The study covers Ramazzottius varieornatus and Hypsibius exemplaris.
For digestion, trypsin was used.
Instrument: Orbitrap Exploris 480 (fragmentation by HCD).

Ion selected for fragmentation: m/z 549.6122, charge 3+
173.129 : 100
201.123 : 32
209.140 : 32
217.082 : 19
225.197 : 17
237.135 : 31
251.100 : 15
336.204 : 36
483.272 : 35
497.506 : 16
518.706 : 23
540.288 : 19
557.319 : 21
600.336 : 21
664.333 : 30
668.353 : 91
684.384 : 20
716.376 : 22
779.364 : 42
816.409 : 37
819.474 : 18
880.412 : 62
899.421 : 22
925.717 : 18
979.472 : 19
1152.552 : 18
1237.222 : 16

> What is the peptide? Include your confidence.
HVVFGQVTDGM[Oxidation]DVVK [0.99]

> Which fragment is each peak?
y3²⁺ 173.13
b6 668.35
y8 880.41
y7 779.36
y8-CH4SO 816.41
b3 336.20
b4 483.27
int VT 201.12
a2 209.14
b2 237.14
y6 664.33
y6-CH4SO 600.34
int TD 217.08
b5 540.29
y9 979.47

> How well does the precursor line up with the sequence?
The m/z calculates to 549.6117, so the error is +0.8 ppm.